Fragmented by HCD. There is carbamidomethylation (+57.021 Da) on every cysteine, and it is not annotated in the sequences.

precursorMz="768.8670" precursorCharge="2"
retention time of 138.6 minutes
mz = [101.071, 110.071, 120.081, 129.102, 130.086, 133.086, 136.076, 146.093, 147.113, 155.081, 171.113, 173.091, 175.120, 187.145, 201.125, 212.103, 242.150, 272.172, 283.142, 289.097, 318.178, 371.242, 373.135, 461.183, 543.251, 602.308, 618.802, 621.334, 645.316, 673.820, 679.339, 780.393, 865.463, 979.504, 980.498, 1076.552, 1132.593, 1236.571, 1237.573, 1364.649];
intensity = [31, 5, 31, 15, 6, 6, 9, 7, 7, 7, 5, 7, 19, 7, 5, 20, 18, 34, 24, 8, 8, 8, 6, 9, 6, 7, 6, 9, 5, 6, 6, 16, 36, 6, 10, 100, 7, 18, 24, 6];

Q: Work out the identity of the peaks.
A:
101.071 immonium Q
120.081 immonium F
136.076 immonium Y
155.081 b2-H2O
173.091 b2
175.120 y1
212.103 int. PN
272.172 y2
283.142 b3-H2O
289.097 int. QC
371.242 y3
461.183 b4
618.802 y10++
621.334 y5
673.820 y11-H2O++
865.463 y7
979.504 y8
1076.552 y9
1236.571 y10
1237.573 y10 isotope
1364.649 y11

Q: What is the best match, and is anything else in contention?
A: ATQCPNPFSYVPR [0.99]

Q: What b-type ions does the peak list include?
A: b2 and b4.